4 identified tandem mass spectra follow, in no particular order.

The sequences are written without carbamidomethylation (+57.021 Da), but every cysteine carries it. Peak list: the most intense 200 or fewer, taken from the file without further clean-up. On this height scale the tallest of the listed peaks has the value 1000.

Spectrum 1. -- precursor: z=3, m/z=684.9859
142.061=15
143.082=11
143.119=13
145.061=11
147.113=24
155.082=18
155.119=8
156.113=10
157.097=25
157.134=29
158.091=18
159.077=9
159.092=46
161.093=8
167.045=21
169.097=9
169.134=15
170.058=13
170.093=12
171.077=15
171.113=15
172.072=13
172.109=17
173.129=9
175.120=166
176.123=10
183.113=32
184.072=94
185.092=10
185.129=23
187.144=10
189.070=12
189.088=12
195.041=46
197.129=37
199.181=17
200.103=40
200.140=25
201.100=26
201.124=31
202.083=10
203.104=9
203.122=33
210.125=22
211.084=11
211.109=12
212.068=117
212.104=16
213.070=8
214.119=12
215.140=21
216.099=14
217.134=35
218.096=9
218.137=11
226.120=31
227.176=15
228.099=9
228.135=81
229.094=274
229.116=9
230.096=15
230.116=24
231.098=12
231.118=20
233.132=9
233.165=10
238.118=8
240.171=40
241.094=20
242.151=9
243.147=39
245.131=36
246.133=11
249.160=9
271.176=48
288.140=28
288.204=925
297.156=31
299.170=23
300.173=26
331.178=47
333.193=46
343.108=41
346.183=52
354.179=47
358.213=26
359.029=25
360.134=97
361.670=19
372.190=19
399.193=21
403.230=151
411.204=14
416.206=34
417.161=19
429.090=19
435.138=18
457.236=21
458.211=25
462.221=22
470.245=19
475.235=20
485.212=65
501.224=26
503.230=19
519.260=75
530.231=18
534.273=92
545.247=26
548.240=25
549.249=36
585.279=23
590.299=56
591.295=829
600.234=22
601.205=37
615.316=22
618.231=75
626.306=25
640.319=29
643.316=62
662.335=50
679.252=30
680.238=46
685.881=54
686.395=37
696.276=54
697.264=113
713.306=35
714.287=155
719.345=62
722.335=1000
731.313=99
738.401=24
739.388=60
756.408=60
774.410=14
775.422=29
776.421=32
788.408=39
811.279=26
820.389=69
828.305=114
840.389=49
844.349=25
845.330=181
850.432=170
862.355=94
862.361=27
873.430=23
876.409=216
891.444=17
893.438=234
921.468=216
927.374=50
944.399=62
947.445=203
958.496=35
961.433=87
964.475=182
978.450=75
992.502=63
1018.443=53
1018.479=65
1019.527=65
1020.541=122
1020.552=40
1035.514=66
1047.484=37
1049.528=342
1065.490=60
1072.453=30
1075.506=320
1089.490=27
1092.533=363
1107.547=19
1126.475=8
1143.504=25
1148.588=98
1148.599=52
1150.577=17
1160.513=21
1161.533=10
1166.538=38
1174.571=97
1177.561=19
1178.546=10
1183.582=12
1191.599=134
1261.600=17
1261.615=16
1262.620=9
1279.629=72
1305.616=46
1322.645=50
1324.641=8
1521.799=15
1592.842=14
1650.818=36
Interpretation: NNMGNSLMVGAAK(+43.01)MGMDIR
Match probability: 90%
Share of listed intensity explained: 61%
Annotated peaks: 175.120 -> y1, 288.204 -> y2, 403.230 -> y3, 534.273 -> y4, 591.295 -> y5, 722.335 -> y6, 361.670 -> y6^2, 893.438 -> y7, 964.475 -> y8, 1035.514 -> y9, 1092.533 -> y10, 1191.599 -> y11, 1322.645 -> y12, 229.094 -> b2, 360.134 -> b3, 417.161 -> b4, 618.231 -> b6, 731.313 -> b7, 862.355 -> b8, 961.433 -> b9, 1018.443 -> b10, 1089.490 -> b11, 1160.513 -> b12, 158.091 -> y1-NH3, 271.176 -> y2-NH3, 876.409 -> y7-NH3, 947.445 -> y8-NH3, 1018.479 -> y9-NH3, 1075.506 -> y10-NH3, 1174.571 -> y11-NH3, 1305.616 -> y12-NH3, 211.084 -> b2-H2O, 212.068 -> b2-NH3, 343.108 -> b3-NH3, 601.205 -> b6-NH3, 713.306 -> b7-H2O, 714.287 -> b7-NH3, 844.349 -> b8-H2O, 845.330 -> b8-NH3, 944.399 -> b9-NH3, 1072.453 -> b11-NH3, 1143.504 -> b12-NH3, 201.100 -> a2, 143.082 -> internal AA, 157.097 -> internal VG, 172.072 -> internal GN, 173.129 -> internal SL-CO, 183.113 -> internal SL-H2O, 184.072 -> internal NS-H2O, 189.070 -> internal MG, 200.103 -> internal GAA, 201.124 -> internal SL, 202.083 -> internal NS, 203.122 -> internal MV-CO, 228.135 -> internal VGA, 231.118 -> internal MV, 243.147 -> internal AK(+43.01), 245.131 -> internal LM, 288.140 -> internal MVG, 299.170 -> internal VGAA, 372.190 -> internal GNSL, 435.138 -> internal MGMD, 176.123 -> y1 M+1, 213.070 -> b2-NH3 M+1, 230.096 -> b2 M+1, 246.133 -> internal LM M+1

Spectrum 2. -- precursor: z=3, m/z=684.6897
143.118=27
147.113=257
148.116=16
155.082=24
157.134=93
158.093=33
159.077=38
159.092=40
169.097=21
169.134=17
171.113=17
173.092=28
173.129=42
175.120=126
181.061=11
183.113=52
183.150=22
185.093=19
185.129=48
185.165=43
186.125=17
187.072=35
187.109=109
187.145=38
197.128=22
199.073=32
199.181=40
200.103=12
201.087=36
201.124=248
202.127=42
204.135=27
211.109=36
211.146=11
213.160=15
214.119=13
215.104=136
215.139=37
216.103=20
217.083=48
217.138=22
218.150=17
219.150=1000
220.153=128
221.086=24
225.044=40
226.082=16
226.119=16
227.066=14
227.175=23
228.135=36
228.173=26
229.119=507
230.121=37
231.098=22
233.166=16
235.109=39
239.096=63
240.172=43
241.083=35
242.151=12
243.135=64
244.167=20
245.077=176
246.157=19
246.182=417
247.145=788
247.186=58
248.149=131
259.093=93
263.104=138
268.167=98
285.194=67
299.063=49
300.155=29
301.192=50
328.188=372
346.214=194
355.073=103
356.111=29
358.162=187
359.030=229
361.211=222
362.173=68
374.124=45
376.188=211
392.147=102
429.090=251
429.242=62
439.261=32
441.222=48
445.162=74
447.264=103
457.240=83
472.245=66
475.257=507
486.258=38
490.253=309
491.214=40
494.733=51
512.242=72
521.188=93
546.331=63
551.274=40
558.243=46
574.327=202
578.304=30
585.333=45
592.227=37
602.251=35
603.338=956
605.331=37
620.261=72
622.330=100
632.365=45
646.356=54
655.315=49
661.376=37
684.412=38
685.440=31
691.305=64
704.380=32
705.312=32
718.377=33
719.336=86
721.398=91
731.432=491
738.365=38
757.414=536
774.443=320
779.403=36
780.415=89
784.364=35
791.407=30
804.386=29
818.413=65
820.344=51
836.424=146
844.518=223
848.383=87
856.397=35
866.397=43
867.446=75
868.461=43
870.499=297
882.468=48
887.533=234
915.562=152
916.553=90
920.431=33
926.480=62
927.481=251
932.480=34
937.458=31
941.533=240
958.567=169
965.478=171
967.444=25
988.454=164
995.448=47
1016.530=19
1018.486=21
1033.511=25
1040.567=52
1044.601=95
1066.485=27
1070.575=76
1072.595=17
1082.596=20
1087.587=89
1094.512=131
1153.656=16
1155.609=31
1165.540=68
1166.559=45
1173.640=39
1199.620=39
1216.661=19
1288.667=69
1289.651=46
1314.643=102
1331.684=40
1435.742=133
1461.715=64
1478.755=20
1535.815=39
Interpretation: VFVEVFDEEALK(+43.01)LEDVK
Match probability: 90%
Share of listed intensity explained: 66%
Annotated peaks: 147.113 -> y1, 246.182 -> y2, 361.211 -> y3, 490.253 -> y4, 603.338 -> y5, 774.443 -> y6, 887.533 -> y7, 958.567 -> y8, 1216.661 -> y10, 1331.684 -> y11, 1478.755 -> y12, 247.145 -> b2, 346.214 -> b3, 475.257 -> b4, 574.327 -> b5, 721.398 -> b6, 836.424 -> b7, 965.478 -> b8, 1094.512 -> b9, 1165.540 -> b10, 228.173 -> y2-H2O, 472.245 -> y4-H2O, 585.333 -> y5-H2O, 757.414 -> y6-NH3, 870.499 -> y7-NH3, 941.533 -> y8-NH3, 1070.575 -> y9-NH3, 1199.620 -> y10-NH3, 1314.643 -> y11-NH3, 1461.715 -> y12-NH3, 780.415 -> y13-H2O^2, 457.240 -> b4-H2O, 818.413 -> b7-H2O, 219.150 -> a2, 447.264 -> a4, 546.331 -> a5, 157.134 -> internal AL-CO, 173.092 -> internal EA-CO, 185.129 -> internal AL, 187.109 -> internal DV-CO, 201.087 -> internal EA, 201.124 -> internal VE-CO, 211.109 -> internal VE-H2O, 215.104 -> internal DV, 215.139 -> internal LE-CO, 217.083 -> internal DE-CO, 227.066 -> internal DE-H2O, 229.119 -> internal VE, 231.098 -> internal EE-CO, 235.109 -> internal FD-CO, 241.083 -> internal EE-H2O, 243.135 -> internal LE, 245.077 -> internal DE, 259.093 -> internal EE, 263.104 -> internal FD, 285.194 -> internal LK(+43.01), 328.188 -> internal VEV, 356.111 -> internal DEE-H2O, 358.162 -> internal LED, 362.173 -> internal VFD, 374.124 -> internal DEE, 376.188 -> internal FVE, 392.147 -> internal FDE, 445.162 -> internal DEEA, 491.214 -> internal EVFD, 521.188 -> internal FDEE, 148.116 -> y1 M+1, 202.127 -> internal VE-CO M+1, 220.153 -> a2 M+1, 230.121 -> internal VE M+1, 247.186 -> y2 M+1, 248.149 -> b2 M+1

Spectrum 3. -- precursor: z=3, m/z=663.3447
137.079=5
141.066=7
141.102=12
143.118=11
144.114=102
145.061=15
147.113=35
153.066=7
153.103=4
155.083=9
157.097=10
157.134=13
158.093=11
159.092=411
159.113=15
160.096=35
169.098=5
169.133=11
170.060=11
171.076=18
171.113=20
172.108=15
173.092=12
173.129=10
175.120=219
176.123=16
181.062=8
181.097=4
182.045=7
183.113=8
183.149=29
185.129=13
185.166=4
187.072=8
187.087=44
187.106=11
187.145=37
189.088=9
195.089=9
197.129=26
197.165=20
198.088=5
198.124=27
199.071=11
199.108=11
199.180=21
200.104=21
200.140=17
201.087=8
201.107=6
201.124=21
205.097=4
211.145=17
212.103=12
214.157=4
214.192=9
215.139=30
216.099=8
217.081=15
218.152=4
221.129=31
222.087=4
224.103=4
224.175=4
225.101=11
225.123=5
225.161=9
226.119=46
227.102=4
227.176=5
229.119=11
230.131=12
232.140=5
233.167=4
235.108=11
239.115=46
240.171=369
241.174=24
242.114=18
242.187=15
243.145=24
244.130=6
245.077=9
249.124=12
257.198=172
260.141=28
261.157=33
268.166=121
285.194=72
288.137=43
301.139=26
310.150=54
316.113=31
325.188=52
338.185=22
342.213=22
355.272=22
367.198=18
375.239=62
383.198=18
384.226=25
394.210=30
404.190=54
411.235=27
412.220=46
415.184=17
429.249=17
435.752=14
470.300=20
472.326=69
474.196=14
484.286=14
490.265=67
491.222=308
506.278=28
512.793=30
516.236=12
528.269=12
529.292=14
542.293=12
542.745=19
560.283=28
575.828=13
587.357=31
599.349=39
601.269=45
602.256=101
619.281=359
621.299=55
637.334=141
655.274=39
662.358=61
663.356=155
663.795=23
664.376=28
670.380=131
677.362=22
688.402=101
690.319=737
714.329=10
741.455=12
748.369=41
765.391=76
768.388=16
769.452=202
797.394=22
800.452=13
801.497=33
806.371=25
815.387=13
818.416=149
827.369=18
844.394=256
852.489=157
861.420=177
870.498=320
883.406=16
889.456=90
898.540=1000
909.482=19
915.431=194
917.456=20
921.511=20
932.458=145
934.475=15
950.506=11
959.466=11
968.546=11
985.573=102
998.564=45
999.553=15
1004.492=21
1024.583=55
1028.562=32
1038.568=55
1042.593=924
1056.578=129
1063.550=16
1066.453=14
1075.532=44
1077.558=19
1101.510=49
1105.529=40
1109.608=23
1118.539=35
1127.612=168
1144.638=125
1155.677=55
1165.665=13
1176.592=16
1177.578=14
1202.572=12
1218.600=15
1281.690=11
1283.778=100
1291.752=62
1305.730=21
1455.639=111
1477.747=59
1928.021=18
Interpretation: KLIDEAVTWAK(+43.01)AQSNDR
Match probability: 90%
Share of listed intensity explained: 42%
Annotated peaks: 175.120 -> y1, 404.190 -> y3, 491.222 -> y4, 619.281 -> y5, 690.319 -> y6, 861.420 -> y7, 932.458 -> y8, 1118.539 -> y9, 242.187 -> b2, 355.272 -> b3, 470.300 -> b4, 670.380 -> b6, 769.452 -> b7, 870.498 -> b8, 435.752 -> b8^2, 1056.578 -> b9, 1127.612 -> b10, 158.093 -> y1-NH3, 474.196 -> y4-NH3, 601.269 -> y5-H2O, 602.256 -> y5-NH3, 301.139 -> y5-H2O^2, 844.394 -> y7-NH3, 915.431 -> y8-NH3, 1101.510 -> y9-NH3, 224.175 -> b2-H2O, 225.161 -> b2-NH3, 169.133 -> b3-H2O^2, 852.489 -> b8-H2O, 1038.568 -> b9-H2O, 1109.608 -> b10-H2O, 1281.690 -> b11-NH3, 214.192 -> a2, 741.455 -> a7, 143.118 -> internal AV-CO, 171.113 -> internal AV, 172.108 -> internal AQ-CO, 173.092 -> internal EA-CO, 173.129 -> internal VT-CO, 183.113 -> internal VT-H2O, 198.088 -> internal QS-H2O, 199.180 -> internal LI-CO, 200.104 -> internal AQ, 201.087 -> internal EA, 201.124 -> internal VT, 216.099 -> internal QS, 217.081 -> internal DE-CO, 227.176 -> internal LI, 229.119 -> internal ID, 243.145 -> internal AK(+43.01), 245.077 -> internal DE, 260.141 -> internal TW-CO, 288.137 -> internal TW, 316.113 -> internal DEA, 415.184 -> internal DEAV, 159.092 -> Imm-W, 160.096 -> Imm-W M+1, 176.123 -> y1 M+1, 201.107 -> internal AQ M+1

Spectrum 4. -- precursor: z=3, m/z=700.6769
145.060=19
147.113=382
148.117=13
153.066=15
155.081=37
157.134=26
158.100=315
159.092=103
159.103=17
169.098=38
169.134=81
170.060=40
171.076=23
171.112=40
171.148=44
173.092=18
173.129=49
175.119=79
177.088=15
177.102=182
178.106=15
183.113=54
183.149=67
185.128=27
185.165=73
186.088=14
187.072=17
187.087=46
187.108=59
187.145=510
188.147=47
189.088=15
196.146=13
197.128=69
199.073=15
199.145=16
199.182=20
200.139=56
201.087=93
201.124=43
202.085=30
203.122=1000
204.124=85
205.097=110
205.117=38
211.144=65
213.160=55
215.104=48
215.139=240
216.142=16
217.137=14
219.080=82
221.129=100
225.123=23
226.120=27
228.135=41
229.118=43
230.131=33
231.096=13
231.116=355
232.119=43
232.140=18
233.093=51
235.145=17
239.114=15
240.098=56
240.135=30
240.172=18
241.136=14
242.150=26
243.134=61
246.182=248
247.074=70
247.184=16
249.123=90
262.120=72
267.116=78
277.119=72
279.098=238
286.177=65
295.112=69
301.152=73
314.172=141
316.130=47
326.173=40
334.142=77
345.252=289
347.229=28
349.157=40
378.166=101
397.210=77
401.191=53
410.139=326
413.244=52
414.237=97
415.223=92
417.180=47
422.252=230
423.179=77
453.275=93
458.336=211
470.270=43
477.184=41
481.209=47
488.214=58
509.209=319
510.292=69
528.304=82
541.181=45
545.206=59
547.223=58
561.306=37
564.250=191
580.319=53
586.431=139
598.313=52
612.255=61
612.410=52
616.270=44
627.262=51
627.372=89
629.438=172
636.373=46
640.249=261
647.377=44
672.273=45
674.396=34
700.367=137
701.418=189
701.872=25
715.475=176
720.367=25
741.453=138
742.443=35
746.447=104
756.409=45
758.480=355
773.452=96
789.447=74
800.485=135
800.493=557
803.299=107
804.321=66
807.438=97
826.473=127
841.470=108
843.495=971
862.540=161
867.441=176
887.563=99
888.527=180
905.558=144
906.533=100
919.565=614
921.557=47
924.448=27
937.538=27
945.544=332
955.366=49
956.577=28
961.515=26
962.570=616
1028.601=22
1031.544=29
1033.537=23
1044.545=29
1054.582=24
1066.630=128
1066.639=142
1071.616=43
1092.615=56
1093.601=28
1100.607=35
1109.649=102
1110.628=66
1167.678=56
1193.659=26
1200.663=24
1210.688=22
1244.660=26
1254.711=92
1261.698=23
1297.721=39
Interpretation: MVYDMYSTFGFEK(+43.01)IVVK
Match probability: 90%
Share of listed intensity explained: 35%
Annotated peaks: 147.113 -> y1, 246.182 -> y2, 345.252 -> y3, 173.129 -> y3^2, 458.336 -> y4, 629.438 -> y5, 758.480 -> y6, 905.558 -> y7, 453.275 -> y7^2, 962.570 -> y8, 1109.649 -> y9, 1210.688 -> y10, 1297.721 -> y11, 231.116 -> b2, 509.209 -> b4, 640.249 -> b5, 612.410 -> y5-NH3, 741.453 -> y6-NH3, 888.527 -> y7-NH3, 945.544 -> y8-NH3, 1092.615 -> y9-NH3, 1193.659 -> y10-NH3, 203.122 -> a2, 612.255 -> a5, 316.130 -> internal GFE-H2O, 334.142 -> internal GFE, 378.166 -> internal VYD, 410.139 -> internal YDM, 414.237 -> internal EK(+43.01)I, 481.209 -> internal FGFE, 561.306 -> internal FEK(+43.01)I, 148.117 -> y1 M+1, 204.124 -> a2 M+1, 232.119 -> b2 M+1, 247.184 -> y2 M+1

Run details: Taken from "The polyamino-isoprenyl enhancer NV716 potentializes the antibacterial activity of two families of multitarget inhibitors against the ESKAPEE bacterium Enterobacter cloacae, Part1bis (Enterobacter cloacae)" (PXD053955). Sample: Enterobacter cloacae. Proteins were digested with trypsin. Recorded on Q Exactive Plus. The software merged each recognised isotope cluster into one peak at charge 1.